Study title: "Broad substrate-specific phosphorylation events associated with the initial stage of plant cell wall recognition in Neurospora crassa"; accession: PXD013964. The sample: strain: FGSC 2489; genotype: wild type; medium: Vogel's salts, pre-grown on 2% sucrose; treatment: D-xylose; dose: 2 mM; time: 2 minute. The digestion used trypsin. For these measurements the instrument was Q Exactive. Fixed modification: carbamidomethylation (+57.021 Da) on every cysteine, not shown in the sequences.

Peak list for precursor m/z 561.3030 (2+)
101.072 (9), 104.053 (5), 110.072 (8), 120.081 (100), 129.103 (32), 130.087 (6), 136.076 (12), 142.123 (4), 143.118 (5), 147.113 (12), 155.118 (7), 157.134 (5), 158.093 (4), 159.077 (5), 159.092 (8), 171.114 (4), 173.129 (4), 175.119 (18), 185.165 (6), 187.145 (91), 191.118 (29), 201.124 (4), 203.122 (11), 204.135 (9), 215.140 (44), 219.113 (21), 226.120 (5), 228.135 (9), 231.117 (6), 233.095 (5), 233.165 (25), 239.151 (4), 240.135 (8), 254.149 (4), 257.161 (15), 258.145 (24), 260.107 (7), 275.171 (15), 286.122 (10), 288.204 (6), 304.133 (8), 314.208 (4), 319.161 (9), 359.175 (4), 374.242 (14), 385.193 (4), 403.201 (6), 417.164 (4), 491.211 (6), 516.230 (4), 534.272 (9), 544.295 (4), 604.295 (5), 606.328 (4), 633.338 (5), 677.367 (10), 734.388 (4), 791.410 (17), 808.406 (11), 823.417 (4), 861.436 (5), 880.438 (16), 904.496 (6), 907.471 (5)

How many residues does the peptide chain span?
Number of residues: 10.

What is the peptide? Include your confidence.
TLVMATMVQK
Probability correct: 0.90

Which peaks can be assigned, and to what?
101.072 is imm Q, 104.053 is imm M, 129.103 is y1-H2O, 130.087 is y1-NH3, 147.113 is y1, 187.145 is a2, 215.140 is b2, 257.161 is y2-H2O, 258.145 is y2-NH3, 275.171 is y2, 286.122 is internal-MAT-H2O, 304.133 is internal-MAT, 314.208 is b3, 359.175 is internal-MVQ, 374.242 is y3, 403.201 is internal-VMAT, 606.328 is y5, 677.367 is y6, 808.406 is y7, 907.471 is y8